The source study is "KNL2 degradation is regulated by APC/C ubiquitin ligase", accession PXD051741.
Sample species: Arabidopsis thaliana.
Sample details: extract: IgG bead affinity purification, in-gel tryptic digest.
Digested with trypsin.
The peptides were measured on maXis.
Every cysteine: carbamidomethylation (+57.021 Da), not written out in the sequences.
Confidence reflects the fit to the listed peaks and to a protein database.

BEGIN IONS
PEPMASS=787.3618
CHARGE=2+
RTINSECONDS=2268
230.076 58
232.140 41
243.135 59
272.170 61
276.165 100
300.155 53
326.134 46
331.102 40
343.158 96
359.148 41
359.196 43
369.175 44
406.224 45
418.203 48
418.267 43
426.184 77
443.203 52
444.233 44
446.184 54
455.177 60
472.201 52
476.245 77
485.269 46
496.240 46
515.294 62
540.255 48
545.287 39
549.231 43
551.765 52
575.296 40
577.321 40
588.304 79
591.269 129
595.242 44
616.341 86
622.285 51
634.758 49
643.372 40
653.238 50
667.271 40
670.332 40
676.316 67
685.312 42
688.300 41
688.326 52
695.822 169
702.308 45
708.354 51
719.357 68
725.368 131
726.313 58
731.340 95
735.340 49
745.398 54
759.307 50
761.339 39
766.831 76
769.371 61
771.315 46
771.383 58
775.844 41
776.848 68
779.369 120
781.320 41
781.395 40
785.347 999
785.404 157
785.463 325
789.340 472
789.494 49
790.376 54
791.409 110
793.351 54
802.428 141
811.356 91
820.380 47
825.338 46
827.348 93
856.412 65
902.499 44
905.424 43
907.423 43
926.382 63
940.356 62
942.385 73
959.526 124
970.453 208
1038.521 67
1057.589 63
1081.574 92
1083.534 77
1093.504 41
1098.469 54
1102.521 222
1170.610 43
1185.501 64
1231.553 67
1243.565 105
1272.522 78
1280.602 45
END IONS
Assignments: {"y2": 232.140, "y4": 418.203, "y10": 1102.521, "y10 2+": 551.765, "y11": 1231.553, "b2": 230.076, "b3": 343.158, "b4": 472.201, "y10-CH4SO": 1038.521, "b3-NH3": 326.134, "b4-NH3": 455.177}
Candidate sequences: {"DNLEPTPLM[Oxidation]EGEGR": 0.90}
Formula: C64H104N18O26S; Precursor error: +0.0 ppm; Measured neutral mass: 1572.709 Da; Stretches of unproven order: D1-N2, P5-E10, G11-E12, G13-R14